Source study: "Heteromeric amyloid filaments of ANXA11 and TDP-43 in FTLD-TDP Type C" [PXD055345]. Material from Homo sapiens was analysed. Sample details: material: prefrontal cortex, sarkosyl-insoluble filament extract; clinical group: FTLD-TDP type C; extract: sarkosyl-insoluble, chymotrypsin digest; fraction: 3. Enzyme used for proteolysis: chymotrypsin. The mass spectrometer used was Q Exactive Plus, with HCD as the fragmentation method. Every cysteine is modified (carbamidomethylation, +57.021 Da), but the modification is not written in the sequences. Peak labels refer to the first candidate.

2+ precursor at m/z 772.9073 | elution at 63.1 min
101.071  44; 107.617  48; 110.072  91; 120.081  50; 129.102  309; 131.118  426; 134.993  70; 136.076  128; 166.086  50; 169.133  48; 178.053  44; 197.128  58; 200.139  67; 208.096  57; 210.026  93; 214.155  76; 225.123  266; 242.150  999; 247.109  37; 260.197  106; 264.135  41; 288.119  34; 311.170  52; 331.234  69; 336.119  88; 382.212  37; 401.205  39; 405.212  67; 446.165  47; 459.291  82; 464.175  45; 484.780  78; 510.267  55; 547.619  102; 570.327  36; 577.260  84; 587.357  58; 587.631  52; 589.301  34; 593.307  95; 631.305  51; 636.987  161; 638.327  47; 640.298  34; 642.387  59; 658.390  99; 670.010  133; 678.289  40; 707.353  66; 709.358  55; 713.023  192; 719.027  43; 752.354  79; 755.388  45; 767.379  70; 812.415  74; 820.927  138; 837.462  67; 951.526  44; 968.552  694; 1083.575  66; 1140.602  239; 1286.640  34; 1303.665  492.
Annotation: y2 = 260.197, y3 = 331.234, y4 = 459.291, y5 = 587.357, y6 = 658.390, y9 = 968.552, y9++ = 484.780, y10 = 1083.575, y11 = 1140.602, y12 = 1303.665, b2 = 242.150, b3 = 405.212, b5 = 577.260, b13++ = 707.353, y5-NH3 = 570.327, y9-NH3 = 951.526, y12-NH3 = 1286.640, b2-NH3 = 225.123, a2 = 214.155, PV-CO internal = 169.133, PV internal = 197.128, AK internal = 200.139, PVN internal = 311.170, YGD internal = 336.119, QYGD internal = 464.175, PVNAQ internal = 510.267, PVNAQQ internal = 638.327, immonium Q = 101.071, immonium Y = 136.076
Call: LQYGDPVNAQQAKL - secure, 99%
Modifications: none
Formula: C68H109N19O22
Error: +0.4 ppm
Matched intensity: 59%
Bond coverage: 10 of 13
Protein: Polypyrimidine tract-binding protein 2 (PTBP2, Q9UKA9)
Protein positions: 223-236
Protein's organism: Homo sapiens
Order not shown by the fragments: L1-Q2, P6-N8